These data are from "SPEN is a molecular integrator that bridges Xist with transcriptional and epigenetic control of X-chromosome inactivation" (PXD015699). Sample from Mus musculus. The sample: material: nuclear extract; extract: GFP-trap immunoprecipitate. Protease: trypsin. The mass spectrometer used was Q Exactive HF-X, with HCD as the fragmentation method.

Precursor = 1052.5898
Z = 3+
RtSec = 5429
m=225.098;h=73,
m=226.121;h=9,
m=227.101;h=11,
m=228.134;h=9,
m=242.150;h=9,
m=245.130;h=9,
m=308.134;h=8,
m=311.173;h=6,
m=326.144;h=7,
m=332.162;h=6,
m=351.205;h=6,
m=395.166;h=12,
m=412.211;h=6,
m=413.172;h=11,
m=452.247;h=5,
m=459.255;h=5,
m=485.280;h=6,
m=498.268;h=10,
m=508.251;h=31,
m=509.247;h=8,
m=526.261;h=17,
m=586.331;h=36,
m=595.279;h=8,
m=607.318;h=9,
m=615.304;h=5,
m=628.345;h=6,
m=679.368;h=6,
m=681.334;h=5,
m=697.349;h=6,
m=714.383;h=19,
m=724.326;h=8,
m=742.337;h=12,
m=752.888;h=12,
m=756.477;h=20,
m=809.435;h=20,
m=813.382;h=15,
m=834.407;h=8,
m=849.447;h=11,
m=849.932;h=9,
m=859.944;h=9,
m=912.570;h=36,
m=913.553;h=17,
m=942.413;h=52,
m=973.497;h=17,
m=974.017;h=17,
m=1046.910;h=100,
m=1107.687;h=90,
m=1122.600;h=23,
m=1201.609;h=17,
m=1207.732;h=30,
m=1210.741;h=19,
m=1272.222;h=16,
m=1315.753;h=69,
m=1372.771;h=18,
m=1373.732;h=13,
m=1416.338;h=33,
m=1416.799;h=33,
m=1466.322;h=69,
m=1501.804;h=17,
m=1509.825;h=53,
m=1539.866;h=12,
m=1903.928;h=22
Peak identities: 756.477 (y7) | 912.570 (y9 +GV) | 1210.741 (y12 +GQL) | 1107.687 (y22(2+)) | 1207.732 (y24(2+) +AE) | 1272.222 (y25(2+) +E) | 1315.753 (y26(2+) +S) | 1466.322 (y29(2+) +TSI) | 1509.825 (y30(2+) +S) | 225.098 (b2 +HS) | 326.144 (b3 +T) | 413.172 (b4 +S) | 526.261 (b5 +I) | 742.337 (b7 +SE) | 813.382 (b8 +A) | 942.413 (b9 +E) | 752.888 (b14(2+)) | 809.435 (b15(2+) +I) | 859.944 (b16(2+) +T) | 1122.600 (b22(2+)) | 308.134 (b3-H2O) | 395.166 (b4-H2O) | 508.251 (b5-H2O) | 595.279 (b6-H2O) | 724.326 (b7-H2O) | 498.268 (a5) | 1046.910 (precursor-NH3(3+)) | 227.101 (EP internal) | 228.134 (NL internal) | 242.150 (QL internal)
Sequences that fit:
1. HSTSISEAEPPRVLITGGLGQLGVGLANLLR (0.99)
PTMs: none; Chemical formula: C138H235N41O43; Monoisotopic mass: 3154.7462 Da; Matched intensity: 68%; Bond coverage: 15 of 30; Protein: L-threonine 3-dehydrogenase, mitochondrial (Tdh, Q8K3F7); Protein positions: 46-76